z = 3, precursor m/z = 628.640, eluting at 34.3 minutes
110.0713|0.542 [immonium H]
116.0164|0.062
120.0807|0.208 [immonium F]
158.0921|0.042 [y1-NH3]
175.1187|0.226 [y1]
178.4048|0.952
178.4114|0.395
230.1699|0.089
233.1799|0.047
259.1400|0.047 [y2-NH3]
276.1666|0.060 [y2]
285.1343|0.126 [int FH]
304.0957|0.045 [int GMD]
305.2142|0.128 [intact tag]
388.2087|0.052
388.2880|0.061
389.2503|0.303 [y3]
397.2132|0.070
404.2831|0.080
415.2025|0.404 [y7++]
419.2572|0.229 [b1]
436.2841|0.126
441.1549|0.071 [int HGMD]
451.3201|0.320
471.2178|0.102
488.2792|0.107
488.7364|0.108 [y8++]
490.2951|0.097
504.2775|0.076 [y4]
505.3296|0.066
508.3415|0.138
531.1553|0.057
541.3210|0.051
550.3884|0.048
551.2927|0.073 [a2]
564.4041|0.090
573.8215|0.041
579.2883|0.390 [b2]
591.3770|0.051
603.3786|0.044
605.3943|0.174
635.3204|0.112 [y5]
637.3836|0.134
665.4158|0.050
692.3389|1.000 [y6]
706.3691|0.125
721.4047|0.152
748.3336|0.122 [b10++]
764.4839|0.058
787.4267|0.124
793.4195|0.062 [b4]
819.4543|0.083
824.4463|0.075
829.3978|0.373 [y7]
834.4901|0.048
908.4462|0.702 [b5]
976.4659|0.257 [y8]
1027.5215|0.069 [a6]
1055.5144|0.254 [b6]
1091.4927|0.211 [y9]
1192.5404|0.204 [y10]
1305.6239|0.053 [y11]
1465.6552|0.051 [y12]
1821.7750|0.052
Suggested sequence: [+304.2071]-NC[+57.0215]LTN[+0.9840]FHGMDLTR - 99%
Modified residues: a TMTpro tag on the N-terminus, carbamidomethylation on C2 and deamidation on N5
Monoisotopic mass: 1882.8990 Da
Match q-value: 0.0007
Source protein: Small ribosomal subunit protein eS1 (RPS3A, P61247)

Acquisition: This one is from Homo sapiens. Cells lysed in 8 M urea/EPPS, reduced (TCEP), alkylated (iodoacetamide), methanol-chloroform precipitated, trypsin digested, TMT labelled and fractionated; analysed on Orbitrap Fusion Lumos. The sample was digested using trypsin. Note that the data were acquired on Orbitrap Fusion Lumos with HCD fragmentation.